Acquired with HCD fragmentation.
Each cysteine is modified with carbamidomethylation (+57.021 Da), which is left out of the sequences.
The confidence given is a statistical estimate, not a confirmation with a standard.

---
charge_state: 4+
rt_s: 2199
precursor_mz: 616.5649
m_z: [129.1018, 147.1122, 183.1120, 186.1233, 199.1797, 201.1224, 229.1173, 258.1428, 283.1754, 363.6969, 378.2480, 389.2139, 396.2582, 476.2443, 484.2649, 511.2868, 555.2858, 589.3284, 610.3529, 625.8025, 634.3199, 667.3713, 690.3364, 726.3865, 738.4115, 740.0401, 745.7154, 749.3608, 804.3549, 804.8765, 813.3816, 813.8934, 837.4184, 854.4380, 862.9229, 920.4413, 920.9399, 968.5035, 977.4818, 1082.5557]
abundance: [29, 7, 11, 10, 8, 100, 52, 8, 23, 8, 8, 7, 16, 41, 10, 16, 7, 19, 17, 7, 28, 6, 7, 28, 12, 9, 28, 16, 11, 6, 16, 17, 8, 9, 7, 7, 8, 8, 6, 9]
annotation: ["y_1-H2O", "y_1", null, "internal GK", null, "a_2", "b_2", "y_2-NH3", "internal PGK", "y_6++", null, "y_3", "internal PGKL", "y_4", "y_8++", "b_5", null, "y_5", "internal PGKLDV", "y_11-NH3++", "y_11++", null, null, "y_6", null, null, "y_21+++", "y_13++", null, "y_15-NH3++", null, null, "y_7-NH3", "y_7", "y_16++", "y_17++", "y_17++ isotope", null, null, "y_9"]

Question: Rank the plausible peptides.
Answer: {"VEPGKLDVGATEGQDLQHISNQK": 0.99}

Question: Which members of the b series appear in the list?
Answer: b2 and b5.

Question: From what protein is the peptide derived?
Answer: Aspartate-rich protein 1 (DRICH1, Q6PGQ1), residues 44 to 66.